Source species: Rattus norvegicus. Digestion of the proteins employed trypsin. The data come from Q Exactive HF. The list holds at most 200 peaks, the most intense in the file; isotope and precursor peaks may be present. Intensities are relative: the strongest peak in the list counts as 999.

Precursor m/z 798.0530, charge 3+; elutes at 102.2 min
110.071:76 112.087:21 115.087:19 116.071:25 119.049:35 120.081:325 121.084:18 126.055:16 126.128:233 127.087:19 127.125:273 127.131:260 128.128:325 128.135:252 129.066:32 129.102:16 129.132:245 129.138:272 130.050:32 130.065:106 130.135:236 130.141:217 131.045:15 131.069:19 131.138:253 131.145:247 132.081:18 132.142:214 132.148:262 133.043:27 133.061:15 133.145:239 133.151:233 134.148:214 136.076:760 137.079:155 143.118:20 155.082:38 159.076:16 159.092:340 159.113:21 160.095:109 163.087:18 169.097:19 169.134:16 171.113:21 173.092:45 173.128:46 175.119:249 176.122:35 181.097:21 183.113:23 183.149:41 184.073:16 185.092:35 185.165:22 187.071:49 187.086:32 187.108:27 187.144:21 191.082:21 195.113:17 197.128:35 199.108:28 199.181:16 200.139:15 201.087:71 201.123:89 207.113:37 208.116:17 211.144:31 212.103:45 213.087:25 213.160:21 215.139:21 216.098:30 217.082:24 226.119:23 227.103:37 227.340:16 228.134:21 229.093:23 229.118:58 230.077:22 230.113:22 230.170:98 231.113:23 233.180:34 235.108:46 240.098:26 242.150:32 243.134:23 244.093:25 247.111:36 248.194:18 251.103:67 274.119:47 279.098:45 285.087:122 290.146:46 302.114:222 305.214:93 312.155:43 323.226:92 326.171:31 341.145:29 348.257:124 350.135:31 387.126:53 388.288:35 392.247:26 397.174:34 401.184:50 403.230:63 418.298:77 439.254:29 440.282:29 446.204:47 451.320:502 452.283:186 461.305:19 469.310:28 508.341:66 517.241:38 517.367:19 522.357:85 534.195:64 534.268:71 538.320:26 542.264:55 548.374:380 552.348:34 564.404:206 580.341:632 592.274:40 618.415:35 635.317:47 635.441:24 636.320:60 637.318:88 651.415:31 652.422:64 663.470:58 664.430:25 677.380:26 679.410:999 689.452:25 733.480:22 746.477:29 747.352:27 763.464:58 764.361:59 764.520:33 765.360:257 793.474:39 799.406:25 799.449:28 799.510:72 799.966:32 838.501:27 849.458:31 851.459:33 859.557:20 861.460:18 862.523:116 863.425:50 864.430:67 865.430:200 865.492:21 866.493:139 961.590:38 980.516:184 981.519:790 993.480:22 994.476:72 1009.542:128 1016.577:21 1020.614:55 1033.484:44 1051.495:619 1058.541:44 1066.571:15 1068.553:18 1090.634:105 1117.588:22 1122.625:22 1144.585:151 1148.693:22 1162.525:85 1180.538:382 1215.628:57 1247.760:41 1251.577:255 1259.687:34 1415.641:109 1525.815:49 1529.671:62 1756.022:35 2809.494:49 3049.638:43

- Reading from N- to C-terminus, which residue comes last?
  Arginine, i.e. R.

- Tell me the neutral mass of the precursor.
  2391.137 Da, the result of (m/z minus 1.00728) times 3.

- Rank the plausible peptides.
    [TMTpro]-FQVWDYAEGEVETMLDR | 99%

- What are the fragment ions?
  175.119 -> y1 | 290.146 -> y2 | 403.230 -> y3 | 534.268 -> y4 | 635.317 -> y5 | 764.361 -> y6 | 863.425 -> y7 | 452.283 -> b1 | 580.341 -> b2 | 679.410 -> b3 | 865.492 -> b4 | 980.516 -> b5 | 517.241 -> y4-NH3 | 552.348 -> a2 | 651.415 -> a3 | 350.135 -> int DYA | 401.184 -> int VWD | 112.087 -> R-NH3 immonium | 120.081 -> F immonium | 136.076 -> Y immonium | 159.092 -> W immonium | 305.214 -> intact tag | 126.128 -> tag reporter | 127.125 -> tag reporter | 127.131 -> tag reporter | 128.128 -> tag reporter | 128.135 -> tag reporter | 129.132 -> tag reporter | 129.138 -> tag reporter | 130.135 -> tag reporter | 130.141 -> tag reporter | 131.138 -> tag reporter | 131.145 -> tag reporter | 132.142 -> tag reporter | 132.148 -> tag reporter | 133.145 -> tag reporter | 133.151 -> tag reporter | 134.148 -> tag reporter | 121.084 -> F immonium 13C | 137.079 -> Y immonium 13C | 160.095 -> W immonium 13C | 176.122 -> y1 13C

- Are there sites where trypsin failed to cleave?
  No.

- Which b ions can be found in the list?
  b1, b2, b3, b4 and b5.